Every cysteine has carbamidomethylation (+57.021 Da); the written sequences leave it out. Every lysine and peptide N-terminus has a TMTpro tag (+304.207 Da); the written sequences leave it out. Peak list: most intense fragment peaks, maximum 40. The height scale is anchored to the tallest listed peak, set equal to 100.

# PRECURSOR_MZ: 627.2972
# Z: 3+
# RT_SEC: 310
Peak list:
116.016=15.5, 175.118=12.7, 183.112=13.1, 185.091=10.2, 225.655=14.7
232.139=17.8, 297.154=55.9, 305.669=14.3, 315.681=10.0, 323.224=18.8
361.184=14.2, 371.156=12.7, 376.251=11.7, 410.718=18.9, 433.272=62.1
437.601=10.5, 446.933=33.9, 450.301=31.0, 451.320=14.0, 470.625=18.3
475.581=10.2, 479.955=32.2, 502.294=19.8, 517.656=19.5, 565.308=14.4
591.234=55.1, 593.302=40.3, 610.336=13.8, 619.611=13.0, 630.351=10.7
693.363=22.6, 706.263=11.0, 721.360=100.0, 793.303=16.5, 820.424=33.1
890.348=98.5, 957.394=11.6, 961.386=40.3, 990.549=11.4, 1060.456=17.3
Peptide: AGCQVVAPSDMMD[Dehydrated]GR (prob. 85%)
Mods: dehydration on D13
Formula: C70[13C]7H127N21[15N]2O25S3
Intensity explained: 58%
Backbone bonds with an ion: 12 of 14
From protein: Delta-aminolevulinic acid dehydratase (ALAD, P13716)
Position in protein: 160-174
Species: Homo sapiens
Residues the ladder does not order: M11-D13
Identified fragments: b4 721.360, y8 890.348, b2 433.272, y5 591.234, y9 961.386, b3 593.302, b5 820.424, a4 693.363, y2 232.139, y10 1060.456, y7 793.303, a3 565.308, int APSD 371.156, y1 175.118, b1 376.251, y6 706.263, int PS 185.091

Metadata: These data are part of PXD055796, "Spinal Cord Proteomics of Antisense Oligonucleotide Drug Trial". The sample was taken from Homo sapiens. Recorded for this sample: run type: fraction series; material: spinal cord tissue; extract: high-pH reversed-phase peptide fraction; fraction: 58. Protein cleavage by trypsin. Acquisition details: instrument Orbitrap Astral, fragmentation HCD.